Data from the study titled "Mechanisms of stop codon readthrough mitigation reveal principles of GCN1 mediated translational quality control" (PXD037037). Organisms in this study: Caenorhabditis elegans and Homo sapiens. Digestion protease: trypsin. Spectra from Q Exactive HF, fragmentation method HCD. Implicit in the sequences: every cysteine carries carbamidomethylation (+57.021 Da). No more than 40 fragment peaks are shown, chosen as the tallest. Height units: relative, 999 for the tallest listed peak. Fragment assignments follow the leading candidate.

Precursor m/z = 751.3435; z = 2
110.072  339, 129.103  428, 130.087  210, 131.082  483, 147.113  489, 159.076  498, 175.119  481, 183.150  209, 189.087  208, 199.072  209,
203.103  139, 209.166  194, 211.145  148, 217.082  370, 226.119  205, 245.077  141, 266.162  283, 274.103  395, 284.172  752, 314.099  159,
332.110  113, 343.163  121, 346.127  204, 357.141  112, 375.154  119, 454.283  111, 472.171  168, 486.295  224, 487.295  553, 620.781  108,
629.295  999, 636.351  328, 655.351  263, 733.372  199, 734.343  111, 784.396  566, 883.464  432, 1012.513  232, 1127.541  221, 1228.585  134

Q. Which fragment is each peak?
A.
H immonium	110.072
y1-H2O	129.103
y1-NH3	130.087
a2	131.082
y1	147.113
b2	159.076
DT-CO internal	189.087
DT-H2O internal	199.072
DT internal	217.082
DE internal	245.077
y2-H2O	266.162
b3	274.103
y2	284.172
DTD-H2O internal	314.099
DTD internal	332.110
TDE internal	346.127
b4-H2O	357.141
b4	375.154
y4	454.283
b5-H2O	472.171
y6	655.351
y7	784.396
y8	883.464
y9	1012.513
y10	1127.541
y11	1228.585

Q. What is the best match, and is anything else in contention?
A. SADTDEVESNAVHK
Certainty: very high
Also possible: n/a

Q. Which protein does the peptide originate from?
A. Transmembrane and coiled-coil domains protein 2 (C15H9.4, Q18025, Caenorhabditis elegans), residues 180 to 193.

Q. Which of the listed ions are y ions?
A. y1, y2, y4, y6, y7, y8, y9, y10 and y11.

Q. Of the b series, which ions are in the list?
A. b2, b3 and b4.

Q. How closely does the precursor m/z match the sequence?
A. Error +2.1 ppm vs. calculated m/z 751.3419.